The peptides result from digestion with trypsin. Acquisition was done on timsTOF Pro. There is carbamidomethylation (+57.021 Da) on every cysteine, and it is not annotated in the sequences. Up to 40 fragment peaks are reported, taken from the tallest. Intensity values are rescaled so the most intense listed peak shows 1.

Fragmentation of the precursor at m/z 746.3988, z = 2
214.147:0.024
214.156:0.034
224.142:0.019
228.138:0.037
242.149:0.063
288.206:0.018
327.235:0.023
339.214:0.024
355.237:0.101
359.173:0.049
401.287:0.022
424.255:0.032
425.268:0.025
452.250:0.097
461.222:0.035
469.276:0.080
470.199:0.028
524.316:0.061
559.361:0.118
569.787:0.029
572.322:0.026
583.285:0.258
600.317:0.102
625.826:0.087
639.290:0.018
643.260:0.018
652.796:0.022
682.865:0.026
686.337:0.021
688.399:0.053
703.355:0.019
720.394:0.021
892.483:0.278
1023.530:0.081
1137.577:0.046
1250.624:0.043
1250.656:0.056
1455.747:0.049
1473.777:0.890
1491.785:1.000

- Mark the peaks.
  288.206: y2 +LR, 401.287: y3 +L, 559.361: y5 +GT, 688.399: y6 +E, 892.483: y8 +FG, 1023.530: y9 +M, 1137.577: y10 +N, 1250.656: y11 +L, 625.826: y11^2, 242.149: b2 +QL, 355.237: b3 +L, 469.276: b4 +N, 600.317: b5 +M, 224.142: b2-H2O, 452.250: b4-NH3, 583.285: b5-NH3, 214.156: a2, 327.235: a3, 572.322: a5, 359.173: int LNM

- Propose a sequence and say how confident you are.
  QLLNMFGEGTLLR
Chance of being right: 99%
Competing matches: none in contention

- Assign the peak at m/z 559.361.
  The identity of the m/z 559.361 peak is y5: the last 5 residues (GTLLR), charge 1+.

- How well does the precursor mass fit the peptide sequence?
  The calculated m/z comes out at 746.4030, for an error of -5.7 ppm.

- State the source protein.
  mannose-1-phosphate guanylyltransferase (Amuc_1192, B2URD2), residues 27 to 39.

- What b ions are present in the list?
  b2, b3, b4 and b5.